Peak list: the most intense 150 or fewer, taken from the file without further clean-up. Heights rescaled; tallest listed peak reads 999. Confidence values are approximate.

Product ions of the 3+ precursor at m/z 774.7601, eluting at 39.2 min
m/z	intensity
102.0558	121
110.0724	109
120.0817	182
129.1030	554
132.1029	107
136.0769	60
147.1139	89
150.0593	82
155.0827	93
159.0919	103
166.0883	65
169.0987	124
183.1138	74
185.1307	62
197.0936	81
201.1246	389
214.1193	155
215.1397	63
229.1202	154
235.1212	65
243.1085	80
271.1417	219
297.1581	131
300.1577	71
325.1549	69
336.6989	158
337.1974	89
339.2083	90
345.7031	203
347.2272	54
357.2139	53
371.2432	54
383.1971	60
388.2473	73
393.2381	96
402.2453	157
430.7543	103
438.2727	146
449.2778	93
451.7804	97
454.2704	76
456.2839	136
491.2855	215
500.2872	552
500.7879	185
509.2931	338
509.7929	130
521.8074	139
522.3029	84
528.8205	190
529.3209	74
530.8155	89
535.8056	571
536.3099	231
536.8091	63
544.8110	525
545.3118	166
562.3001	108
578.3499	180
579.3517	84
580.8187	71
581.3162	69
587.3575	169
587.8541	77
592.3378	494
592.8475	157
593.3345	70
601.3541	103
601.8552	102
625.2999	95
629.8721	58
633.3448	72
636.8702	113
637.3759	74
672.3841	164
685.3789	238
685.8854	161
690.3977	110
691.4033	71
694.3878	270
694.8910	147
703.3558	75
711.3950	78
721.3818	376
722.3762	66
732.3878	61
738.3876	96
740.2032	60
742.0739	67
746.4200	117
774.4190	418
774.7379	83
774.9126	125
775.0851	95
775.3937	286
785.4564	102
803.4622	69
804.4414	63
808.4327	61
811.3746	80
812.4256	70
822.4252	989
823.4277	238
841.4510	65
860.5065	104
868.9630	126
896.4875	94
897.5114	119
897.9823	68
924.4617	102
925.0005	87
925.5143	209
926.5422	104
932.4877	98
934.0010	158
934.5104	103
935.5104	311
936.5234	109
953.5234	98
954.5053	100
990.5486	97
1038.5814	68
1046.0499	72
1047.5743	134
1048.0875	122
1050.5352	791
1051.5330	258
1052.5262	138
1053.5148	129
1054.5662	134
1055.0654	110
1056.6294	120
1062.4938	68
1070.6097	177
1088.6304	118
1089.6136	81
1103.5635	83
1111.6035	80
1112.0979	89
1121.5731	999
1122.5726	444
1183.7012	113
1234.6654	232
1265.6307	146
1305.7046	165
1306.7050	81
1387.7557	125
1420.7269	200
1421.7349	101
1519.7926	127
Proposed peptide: EVKVPHLVDAIADLTETGSSLK (high)
Calculated monoisotopic mass: 2321.2478 Da | Precursor mass error: +4.6 ppm | Explained intensity: 63% | Backbone bonds with an ion: 17 of 21 | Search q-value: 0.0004 | Protein: ATP phosphoribosyltransferase (hisG, A0A6N7ITV0) | Observed mass: 2321.258 Da | Specificity: one end was not made by the enzyme | Order not fixed by the main ion series: E1-V2, P5-H6, G18-S19, S20-L21
Assigned peaks:
m/z 147.1139: y1
m/z 347.2272: y3
m/z 491.2855: y5
m/z 592.3378: y6
m/z 721.3818: y7
m/z 822.4252: y8
m/z 935.5104: y9
m/z 1050.5352: y10
m/z 1121.5731: y11
m/z 1234.6654: y12
m/z 1305.7046: y13
m/z 1420.7269: y14
m/z 1519.7926: y15
m/z 934.0010: y18++
m/z 1047.5743: y20++
m/z 229.1202: b2
m/z 357.2139: b3
m/z 456.2839: b4
m/z 690.3977: b6
m/z 345.7031: b6++
m/z 402.2453: b7++
m/z 451.7804: b8++
m/z 509.2931: b9++
m/z 544.8110: b10++
m/z 601.3541: b11++
m/z 636.8702: b12++
m/z 1387.7557: b13
m/z 694.3878: b13++
m/z 129.1030: y1-H2O
m/z 1103.5635: y11-H2O
m/z 808.4327: y16-NH3++
m/z 925.0005: y18-H2O++
m/z 1038.5814: y20-H2O++
m/z 339.2083: b3-H2O
m/z 438.2727: b4-H2O
m/z 672.3841: b6-H2O
m/z 336.6989: b6-H2O++
m/z 393.2381: b7-H2O++
m/z 500.2872: b9-H2O++
m/z 1070.6097: b10-H2O
m/z 535.8056: b10-H2O++
m/z 1183.7012: b11-H2O
m/z 592.8475: b11-NH3++
m/z 685.3789: b13-H2O++
m/z 102.0558: a1
m/z 201.1246: a2
m/z 185.1307: internal AI
m/z 215.1397: internal LT
m/z 235.1212: internal PH
m/z 300.1577: internal DAI
m/z 562.3001: internal PHLVD
m/z 110.0724: imm. H
m/z 337.1974: b6-H2O++ isotope
m/z 500.7879: b9-H2O++ isotope
m/z 509.7929: b9++ isotope
m/z 536.3099: b10-H2O++ isotope
m/z 536.8091: b10-H2O++ 2nd isotope
m/z 545.3118: b10++ isotope
m/z 601.8552: b11++ isotope
m/z 637.3759: b12++ isotope
m/z 685.8854: b13-H2O++ isotope
m/z 691.4033: b6 isotope
m/z 694.8910: b13++ isotope
m/z 823.4277: y8 isotope
m/z 934.5104: y18++ isotope
m/z 1051.5330: y10 isotope
m/z 1122.5726: y11 isotope
m/z 1306.7050: y13 isotope
m/z 1421.7349: y14 isotope

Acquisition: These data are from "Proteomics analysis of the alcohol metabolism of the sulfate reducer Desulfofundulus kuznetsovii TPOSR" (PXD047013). Organism(s): Desulfofundulus sp. TPOSR. Conditions of this sample: strain: TPOSR (DSM 110707); genome: GCF_011393055.1; material: cells; treatment: methanol (20 mM) as electron donor; time: mid-exponential phase. Enzyme: trypsin. Mass spectrometer: Orbitrap Exploris 480. Fragmentation method: HCD.